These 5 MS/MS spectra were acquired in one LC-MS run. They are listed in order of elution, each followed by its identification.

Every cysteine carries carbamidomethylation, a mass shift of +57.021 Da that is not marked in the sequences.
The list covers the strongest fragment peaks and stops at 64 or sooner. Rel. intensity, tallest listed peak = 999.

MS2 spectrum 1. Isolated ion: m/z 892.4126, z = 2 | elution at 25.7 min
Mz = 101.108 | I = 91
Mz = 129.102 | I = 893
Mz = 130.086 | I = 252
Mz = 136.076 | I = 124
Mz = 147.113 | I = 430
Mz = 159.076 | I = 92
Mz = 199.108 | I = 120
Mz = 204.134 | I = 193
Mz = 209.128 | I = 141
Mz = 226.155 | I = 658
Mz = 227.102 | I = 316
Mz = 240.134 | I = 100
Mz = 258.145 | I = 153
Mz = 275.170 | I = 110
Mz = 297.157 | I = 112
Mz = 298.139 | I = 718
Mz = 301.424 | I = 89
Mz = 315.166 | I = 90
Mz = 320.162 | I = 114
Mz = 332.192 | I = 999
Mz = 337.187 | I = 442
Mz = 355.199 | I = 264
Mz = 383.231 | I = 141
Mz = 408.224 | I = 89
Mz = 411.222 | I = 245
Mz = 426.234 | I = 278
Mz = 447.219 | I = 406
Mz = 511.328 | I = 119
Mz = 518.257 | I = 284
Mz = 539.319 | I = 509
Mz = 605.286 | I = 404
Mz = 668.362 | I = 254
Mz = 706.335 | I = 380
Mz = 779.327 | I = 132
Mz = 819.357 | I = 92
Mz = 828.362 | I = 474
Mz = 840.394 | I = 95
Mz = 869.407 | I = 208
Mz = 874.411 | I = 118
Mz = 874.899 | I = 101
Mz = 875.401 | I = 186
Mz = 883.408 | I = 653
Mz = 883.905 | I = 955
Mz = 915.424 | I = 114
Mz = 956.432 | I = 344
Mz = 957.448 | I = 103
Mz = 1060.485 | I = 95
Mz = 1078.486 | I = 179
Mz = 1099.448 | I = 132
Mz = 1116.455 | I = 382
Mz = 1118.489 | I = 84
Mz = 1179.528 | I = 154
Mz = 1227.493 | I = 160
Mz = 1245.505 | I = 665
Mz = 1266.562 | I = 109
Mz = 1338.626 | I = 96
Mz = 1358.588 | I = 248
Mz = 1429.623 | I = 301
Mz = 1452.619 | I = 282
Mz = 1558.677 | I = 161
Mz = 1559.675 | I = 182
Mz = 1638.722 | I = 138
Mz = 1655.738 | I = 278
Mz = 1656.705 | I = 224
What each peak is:
a1	101.108
y1-H2O	129.102
y1-NH3	130.086
immonium Y	136.076
y1	147.113
SA internal	159.076
PE-CO internal	199.108
b2-NH3	209.128
b2	226.155
PE internal	227.102
y2-NH3	258.145
y2	275.170
PEA internal	298.139
y3-NH3	315.166
y3	332.192
b3-H2O	337.187
b3	355.199
b4-H2O	408.224
PEAI internal	411.222
b4	426.234
y4	447.219
y5	518.257
b5	539.319
y6	605.286
b6	668.362
y7	706.335
b15++	819.357
y15++	828.362
y8	869.407
parent-H2O++	883.408
parent-NH3++	883.905
b8	915.424
y9	956.432
b9-H2O	1060.485
b9	1078.486
y10	1116.455
b10	1179.528
y11-H2O	1227.493
y11	1245.505
b11	1266.562
y12	1358.588
y13	1429.623
b13	1452.619
y14	1558.677
y14 13C	1559.675
y15	1655.738
What it could be:
* KPEAIECSYTSADGQK (confidence 99%)
Formula: C74H118N20O29S
Mass error: +0.7 ppm
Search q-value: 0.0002
Protein: 7-dehydrocholesterol reductase (DHCR7, F6TQP5)
Measured neutral mass: 1782.811 Da
Stretches of unproven order: none

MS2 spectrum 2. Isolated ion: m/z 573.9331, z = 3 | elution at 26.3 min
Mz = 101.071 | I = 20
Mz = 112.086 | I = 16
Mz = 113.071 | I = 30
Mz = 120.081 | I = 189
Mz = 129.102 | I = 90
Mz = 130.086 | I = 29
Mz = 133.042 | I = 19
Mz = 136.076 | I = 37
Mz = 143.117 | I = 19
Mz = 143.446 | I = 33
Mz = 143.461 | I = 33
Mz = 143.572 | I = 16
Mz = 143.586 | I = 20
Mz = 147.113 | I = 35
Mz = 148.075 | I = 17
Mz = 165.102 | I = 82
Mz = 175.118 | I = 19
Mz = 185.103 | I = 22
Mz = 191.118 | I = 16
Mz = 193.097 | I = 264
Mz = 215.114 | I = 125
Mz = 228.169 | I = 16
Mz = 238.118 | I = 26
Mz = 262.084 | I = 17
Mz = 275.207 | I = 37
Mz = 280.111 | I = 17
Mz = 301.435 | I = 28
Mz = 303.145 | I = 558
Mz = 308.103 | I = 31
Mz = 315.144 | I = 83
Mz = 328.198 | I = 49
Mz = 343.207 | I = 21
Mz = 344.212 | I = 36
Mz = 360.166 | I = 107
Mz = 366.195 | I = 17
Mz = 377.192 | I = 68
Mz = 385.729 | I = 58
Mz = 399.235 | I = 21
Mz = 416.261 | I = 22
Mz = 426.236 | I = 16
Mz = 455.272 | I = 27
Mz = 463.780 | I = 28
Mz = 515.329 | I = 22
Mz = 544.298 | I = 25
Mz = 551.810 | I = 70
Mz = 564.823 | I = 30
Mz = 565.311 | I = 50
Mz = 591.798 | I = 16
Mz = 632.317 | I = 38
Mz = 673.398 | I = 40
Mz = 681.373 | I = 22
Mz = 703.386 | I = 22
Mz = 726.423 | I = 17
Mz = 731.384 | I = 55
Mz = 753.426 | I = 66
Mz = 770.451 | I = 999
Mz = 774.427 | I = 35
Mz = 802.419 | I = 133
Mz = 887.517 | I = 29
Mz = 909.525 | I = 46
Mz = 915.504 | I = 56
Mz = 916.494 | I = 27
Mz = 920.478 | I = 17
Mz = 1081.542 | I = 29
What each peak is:
immonium Q	101.071
immonium F	120.081
y1-H2O	129.102
y1-NH3	130.086
immonium C(cam)	133.042
y1	147.113
y2	275.207
a2	280.111
b2	308.103
y10++	591.798
y5	681.373
y9	1081.542
What it could be:
* FCETTGSQQCFVKK (confidence 90%)
Formula: C73H114N20O24S2
Mass error: +1.1 ppm
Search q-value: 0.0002
Protein: UPAR/Ly6 domain-containing protein (LOC100630076, F6TW55)
Measured neutral mass: 1718.777 Da
Stretches of unproven order: F1-C2, E3-T4, G6-Q9, C10-V12

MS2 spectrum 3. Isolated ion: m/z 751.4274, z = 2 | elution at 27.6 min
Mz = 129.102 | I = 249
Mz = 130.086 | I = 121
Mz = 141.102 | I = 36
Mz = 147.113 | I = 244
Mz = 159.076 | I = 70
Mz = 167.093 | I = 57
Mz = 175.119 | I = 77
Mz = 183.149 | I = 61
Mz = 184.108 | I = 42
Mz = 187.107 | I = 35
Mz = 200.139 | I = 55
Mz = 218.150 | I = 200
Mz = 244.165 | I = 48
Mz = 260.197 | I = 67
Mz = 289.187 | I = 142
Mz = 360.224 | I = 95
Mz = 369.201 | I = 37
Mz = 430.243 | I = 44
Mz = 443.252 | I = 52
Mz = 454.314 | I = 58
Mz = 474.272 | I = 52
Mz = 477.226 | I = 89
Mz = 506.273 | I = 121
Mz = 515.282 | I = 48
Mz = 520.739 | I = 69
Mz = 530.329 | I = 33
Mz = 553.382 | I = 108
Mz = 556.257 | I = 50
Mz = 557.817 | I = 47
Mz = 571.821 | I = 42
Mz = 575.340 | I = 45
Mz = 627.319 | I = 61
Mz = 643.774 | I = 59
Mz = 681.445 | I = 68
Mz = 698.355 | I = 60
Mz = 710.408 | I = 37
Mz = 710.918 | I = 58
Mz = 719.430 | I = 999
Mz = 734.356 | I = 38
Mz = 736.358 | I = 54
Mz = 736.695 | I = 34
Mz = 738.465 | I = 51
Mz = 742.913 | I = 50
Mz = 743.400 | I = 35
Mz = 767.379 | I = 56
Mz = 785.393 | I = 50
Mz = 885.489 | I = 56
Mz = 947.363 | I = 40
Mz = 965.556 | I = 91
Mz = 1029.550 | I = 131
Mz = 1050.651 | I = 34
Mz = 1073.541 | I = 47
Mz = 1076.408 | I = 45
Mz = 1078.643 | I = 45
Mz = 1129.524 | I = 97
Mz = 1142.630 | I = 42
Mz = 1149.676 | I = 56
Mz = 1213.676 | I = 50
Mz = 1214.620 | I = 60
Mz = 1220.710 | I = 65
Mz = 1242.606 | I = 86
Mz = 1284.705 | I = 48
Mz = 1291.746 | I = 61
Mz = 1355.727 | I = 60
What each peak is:
y1-H2O	129.102
y1-NH3	130.086
y1	147.113
y2-H2O	200.139
y2	218.150
y3	289.187
y4	360.224
b9++	443.252
b4	454.314
b11-H2O++	506.273
b11++	515.282
y6	530.329
b5	553.382
b12++	571.821
b7	681.445
parent-CH4SO++	719.430
b8	738.465
parent-NH3++	742.913
b9	885.489
b11-CH4SO	965.556
b11	1029.550
b12-CH4SO	1078.643
b12	1142.630
b13-CH4SO	1149.676
b13	1213.676
b14-CH4SO	1220.710
b14	1284.705
b15-CH4SO	1291.746
What it could be:
* RVVVVGAGM(ox)SGLAAAK (confidence 99%)
Formula: C64H116N20O19S
Mass error: -2.9 ppm
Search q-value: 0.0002
Protein: Amine oxidase (LOC100147151, F7CWC8)
Measured neutral mass: 1500.840 Da
Stretches of unproven order: R1-V4, G6-A7

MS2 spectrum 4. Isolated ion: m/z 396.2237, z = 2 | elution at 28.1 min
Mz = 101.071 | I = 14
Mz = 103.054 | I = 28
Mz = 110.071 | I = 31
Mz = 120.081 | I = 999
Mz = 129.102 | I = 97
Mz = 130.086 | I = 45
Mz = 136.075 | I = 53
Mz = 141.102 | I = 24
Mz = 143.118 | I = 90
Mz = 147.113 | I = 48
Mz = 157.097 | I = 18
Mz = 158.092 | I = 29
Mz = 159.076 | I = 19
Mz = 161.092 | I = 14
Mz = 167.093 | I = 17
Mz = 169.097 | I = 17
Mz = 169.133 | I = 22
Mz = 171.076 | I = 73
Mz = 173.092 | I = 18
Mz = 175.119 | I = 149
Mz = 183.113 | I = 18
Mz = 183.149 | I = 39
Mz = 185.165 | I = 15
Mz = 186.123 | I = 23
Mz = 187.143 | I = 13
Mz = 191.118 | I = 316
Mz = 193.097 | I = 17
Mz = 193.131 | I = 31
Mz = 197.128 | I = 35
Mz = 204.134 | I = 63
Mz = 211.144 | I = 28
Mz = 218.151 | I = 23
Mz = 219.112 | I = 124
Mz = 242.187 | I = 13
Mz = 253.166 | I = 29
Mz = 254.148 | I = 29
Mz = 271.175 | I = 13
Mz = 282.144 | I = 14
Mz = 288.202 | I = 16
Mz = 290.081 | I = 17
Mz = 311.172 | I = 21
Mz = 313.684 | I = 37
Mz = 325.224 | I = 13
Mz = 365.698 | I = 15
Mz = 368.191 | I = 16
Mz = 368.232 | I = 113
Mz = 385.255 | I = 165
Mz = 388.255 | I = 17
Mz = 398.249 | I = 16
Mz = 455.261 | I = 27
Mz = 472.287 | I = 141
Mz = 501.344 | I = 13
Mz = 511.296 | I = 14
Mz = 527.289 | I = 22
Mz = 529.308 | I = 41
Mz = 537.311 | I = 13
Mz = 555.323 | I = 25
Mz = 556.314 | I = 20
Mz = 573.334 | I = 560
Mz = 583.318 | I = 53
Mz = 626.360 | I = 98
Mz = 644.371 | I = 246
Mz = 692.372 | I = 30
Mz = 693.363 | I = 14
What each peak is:
immonium F	120.081
y1-NH3	158.092
AT internal	173.092
y1	175.119
PL-CO internal	183.149
a2	191.118
PL internal	211.144
b2	219.112
y2-NH3	271.175
y2	288.202
y6-H2O++	313.684
y3-NH3	368.232
y3	385.255
y4-NH3	455.261
y4	472.287
y5-H2O	555.323
y5	573.334
y6-H2O	626.360
y6	644.371
What it could be:
* FATSPLR (confidence 99%)
Formula: C36H58N10O10
Mass error: -1.1 ppm
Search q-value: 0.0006
Protein: Protein transport protein Sec31A (SEC31A, F6Q3I9)
Measured neutral mass: 790.433 Da
Stretches of unproven order: none

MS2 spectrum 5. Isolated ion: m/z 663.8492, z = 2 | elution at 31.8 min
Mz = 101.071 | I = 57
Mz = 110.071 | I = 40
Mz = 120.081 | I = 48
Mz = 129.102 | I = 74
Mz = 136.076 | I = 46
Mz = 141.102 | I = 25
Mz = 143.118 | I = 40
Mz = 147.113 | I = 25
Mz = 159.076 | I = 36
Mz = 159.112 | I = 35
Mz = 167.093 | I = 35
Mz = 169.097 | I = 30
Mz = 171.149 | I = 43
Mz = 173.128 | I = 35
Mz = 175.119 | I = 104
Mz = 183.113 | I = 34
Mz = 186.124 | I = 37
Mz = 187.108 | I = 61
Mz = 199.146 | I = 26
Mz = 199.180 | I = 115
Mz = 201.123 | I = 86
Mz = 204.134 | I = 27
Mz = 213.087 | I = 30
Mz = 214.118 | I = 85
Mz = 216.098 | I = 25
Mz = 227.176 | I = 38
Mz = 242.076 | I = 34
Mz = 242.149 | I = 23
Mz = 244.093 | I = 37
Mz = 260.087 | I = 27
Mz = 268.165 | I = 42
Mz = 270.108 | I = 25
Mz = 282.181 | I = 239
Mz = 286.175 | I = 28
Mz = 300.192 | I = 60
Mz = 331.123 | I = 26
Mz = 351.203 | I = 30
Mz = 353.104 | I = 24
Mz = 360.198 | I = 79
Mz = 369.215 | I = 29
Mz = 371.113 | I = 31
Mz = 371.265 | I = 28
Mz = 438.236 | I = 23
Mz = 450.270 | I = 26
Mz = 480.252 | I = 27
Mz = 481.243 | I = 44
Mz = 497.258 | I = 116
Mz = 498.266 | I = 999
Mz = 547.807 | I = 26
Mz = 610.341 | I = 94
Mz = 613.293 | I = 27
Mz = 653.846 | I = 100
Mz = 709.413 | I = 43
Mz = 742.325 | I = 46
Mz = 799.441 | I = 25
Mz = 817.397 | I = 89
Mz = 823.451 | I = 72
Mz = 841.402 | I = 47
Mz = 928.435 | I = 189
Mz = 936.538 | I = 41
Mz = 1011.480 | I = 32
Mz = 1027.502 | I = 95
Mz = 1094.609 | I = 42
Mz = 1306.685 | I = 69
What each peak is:
SV-CO internal	159.112
SV-H2O internal	169.097
VV-CO internal	171.149
a2	173.128
y1	175.119
b2-H2O	183.113
SV internal	187.108
VV internal	199.146
b2	201.123
DP internal	213.087
SVV-H2O internal	268.165
b3-H2O	282.181
SVV internal	286.175
b3	300.192
y4-H2O	480.252
y4-NH3	481.243
y4	498.266
y5	613.293
y7	841.402
y8	928.435
y9	1027.502
What it could be:
* LSVVSVEDPPER (confidence 99%)
Formula: C57H95N15O21
Mass error: +0.9 ppm
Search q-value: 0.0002
Protein: Electron transfer flavoprotein subunit beta (ETFB, A0A9L0R4M4)
Measured neutral mass: 1325.684 Da
Stretches of unproven order: L1-S2, V6-E7, P9-E11

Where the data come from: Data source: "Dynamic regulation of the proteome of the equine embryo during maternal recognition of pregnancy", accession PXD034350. Origin (species): Equus caballus. Sample details: material: embryo (conceptus). Proteins were subjected to digestion with trypsin. Acquisition: HCD on Q Exactive HF.